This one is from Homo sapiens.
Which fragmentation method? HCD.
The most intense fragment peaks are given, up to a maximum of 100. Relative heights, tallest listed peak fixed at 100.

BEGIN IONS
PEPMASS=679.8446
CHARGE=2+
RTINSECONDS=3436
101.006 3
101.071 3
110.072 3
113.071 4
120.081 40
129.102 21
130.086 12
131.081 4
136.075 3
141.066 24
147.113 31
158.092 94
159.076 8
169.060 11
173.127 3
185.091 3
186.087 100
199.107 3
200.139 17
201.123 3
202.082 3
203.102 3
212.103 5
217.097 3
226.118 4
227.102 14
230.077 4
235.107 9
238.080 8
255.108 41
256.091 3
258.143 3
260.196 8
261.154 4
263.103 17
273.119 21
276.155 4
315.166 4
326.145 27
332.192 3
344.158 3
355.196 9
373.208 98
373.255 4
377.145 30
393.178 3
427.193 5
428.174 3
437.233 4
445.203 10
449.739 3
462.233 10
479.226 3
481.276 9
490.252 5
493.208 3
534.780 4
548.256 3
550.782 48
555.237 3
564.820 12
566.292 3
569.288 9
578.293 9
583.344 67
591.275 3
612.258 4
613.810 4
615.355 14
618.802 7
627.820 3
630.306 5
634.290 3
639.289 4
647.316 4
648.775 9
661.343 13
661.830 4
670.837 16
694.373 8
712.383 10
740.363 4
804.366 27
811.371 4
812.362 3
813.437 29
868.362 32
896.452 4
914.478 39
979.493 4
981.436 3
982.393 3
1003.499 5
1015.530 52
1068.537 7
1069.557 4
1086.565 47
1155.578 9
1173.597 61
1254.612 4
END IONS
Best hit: NASATTTEPLPEK
Match confidence: very strong
Other contenders: none close
Molecular formula: C57H95N15O23 | Calculated mass: 1357.6725 Da | Error: +1.6 ppm | Matched intensity: 66% | Bond coverage: 10 of 12 | Order not shown by the fragments: N1-A2, P9-L10
Fragment assignments: 147.113 y1 | 276.155 y2 | 373.208 y3 | 583.344 y5 | 712.383 y6 | 813.437 y7 | 914.478 y8 | 1015.530 y9 | 1086.565 y10 | 1173.597 y11 | 186.087 b2 | 273.119 b3 | 344.158 b4 | 445.203 b5 | 129.102 y1-H2O | 130.086 y1-NH3 | 258.143 y2-H2O | 355.196 y3-H2O | 694.373 y6-H2O | 534.780 y10-H2O^2+ | 1155.578 y11-H2O | 578.293 y11-H2O^2+ | 613.810 y12-H2O^2+ | 169.060 b2-NH3 | 255.108 b3-H2O | 256.091 b3-NH3 | 326.145 b4-H2O | 427.193 b5-H2O | 428.174 b5-NH3 | 158.092 a2 | 670.837 prec-H2O^2+ | 131.081 int. AS-CO | 141.066 int. AS-H2O | 159.076 int. AS | 185.091 int. TT-H2O | 199.107 int. EP-CO | 203.102 int. TT | 227.102 int. EP